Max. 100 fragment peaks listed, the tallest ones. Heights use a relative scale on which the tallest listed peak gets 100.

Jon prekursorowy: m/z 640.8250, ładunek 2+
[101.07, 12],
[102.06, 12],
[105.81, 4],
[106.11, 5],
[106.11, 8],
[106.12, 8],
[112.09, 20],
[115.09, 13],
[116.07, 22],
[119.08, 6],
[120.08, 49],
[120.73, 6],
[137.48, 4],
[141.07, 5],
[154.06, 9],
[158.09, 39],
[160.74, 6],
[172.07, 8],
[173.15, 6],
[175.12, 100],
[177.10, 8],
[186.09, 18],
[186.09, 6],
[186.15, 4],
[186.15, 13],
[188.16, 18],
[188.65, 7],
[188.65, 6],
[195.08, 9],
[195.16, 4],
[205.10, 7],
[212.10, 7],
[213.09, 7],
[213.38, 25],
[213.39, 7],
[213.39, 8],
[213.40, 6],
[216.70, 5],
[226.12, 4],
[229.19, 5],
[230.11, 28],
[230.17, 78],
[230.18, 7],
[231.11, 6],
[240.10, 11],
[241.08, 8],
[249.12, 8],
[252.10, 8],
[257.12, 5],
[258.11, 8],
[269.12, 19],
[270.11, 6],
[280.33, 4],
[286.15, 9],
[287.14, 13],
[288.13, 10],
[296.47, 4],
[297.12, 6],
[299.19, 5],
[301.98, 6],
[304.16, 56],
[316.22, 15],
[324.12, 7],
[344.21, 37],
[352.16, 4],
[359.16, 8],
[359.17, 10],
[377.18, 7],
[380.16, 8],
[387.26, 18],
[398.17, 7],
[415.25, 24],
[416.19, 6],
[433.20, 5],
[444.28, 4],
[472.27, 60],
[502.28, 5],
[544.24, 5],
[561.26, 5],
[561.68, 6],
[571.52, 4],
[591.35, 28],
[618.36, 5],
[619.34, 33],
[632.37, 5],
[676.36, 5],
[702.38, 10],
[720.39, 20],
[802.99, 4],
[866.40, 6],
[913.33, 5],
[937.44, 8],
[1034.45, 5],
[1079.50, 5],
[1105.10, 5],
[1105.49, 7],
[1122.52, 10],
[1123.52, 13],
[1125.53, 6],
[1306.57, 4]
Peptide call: [TMT6plex]-NAGFTQEER [0.99]
PTMs: a TMT 6/10/11-plex tag on the N-terminus
Formula: C51[13C]4H86N15[15N]O19
Monoisotopic mass: 1279.6360 Da
Share of listed intensity explained: 62%
Bond coverage: 8 of 8
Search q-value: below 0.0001
From protein: Recombination repair protein 1 (Rrp1, P27864)
Taxon: Drosophila melanogaster
Assignments: y1 175.12 | y2 304.16 | y3 433.20 | y4 561.26 | y7 866.40 | y8 937.44 | b1 344.21 | b2 415.25 | b3 472.27 | b4 619.34 | b5 720.39 | y1-NH3 158.09 | y2-H2O 286.15 | y2-NH3 287.14 | y4-NH3 544.24 | b5-H2O 702.38 | a1 316.22 | a2 387.26 | a3 444.28 | a4 591.35 | int. GF-CO 177.10 | int. GF 205.10 | int. TQ-H2O 212.10 | int. TQ 230.11 | int. FT-H2O 231.11 | int. QE-H2O 240.10 | int. FT 249.12 | int. QE 258.11 | int. TQE 359.16 | int. FTQ-H2O 359.17 | int. FTQ 377.18 | immonium Q 101.07 | immonium E 102.06 | immonium R-NH3 112.09 | immonium F 120.08 | intact tag 230.17

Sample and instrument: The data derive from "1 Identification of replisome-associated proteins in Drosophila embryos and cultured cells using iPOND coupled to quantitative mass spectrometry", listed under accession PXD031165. Taxonomy: Drosophila melanogaster. Experimental condition: material: whole embryos; time: 3-5 h after egg laying (post-MZT); extract: iPOND streptavidin pull-down of EdU-labelled nascent chromatin; multiplexed conditions: EdU pulse and thymidine chase replicates. Peptides were produced with trypsin as the protease. Fragmentation = HCD.